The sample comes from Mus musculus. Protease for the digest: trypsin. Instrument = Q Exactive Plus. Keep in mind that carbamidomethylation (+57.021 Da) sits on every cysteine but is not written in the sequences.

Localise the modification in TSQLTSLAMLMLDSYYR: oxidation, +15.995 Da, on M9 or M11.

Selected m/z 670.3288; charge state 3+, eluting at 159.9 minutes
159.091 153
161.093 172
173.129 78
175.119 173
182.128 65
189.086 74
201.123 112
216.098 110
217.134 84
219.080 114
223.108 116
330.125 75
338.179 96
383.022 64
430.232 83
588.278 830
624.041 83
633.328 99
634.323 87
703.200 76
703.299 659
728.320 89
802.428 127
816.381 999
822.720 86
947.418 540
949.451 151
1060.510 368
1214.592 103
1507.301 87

M9 is the modified position, so the peptide reads TSQLTSLAM[+15.9949]LMLDSYYR. For y(7) at 947.418, b(9) at 949.451 and y(8) at 1060.510, M9 gives a match and placement on M11 gives none.

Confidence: near certain
Fragment assignments:
  175.119 y(1) +R
  338.179 y(2) +Y
  588.278 y(4) +SY
  703.299 y(5) +D
  816.381 y(6) +L
  947.418 y(7) +M
  1060.510 y(8) +L
  189.086 b(2) +TS
  430.232 b(4) +QL
  802.428 b(8)
  949.451 b(9) +M[+15.9949]
  161.093 a(2)
  173.129 int. SL-CO
  201.123 int. SL
  216.098 int. SQ
  219.080 int. AM[+15.9949]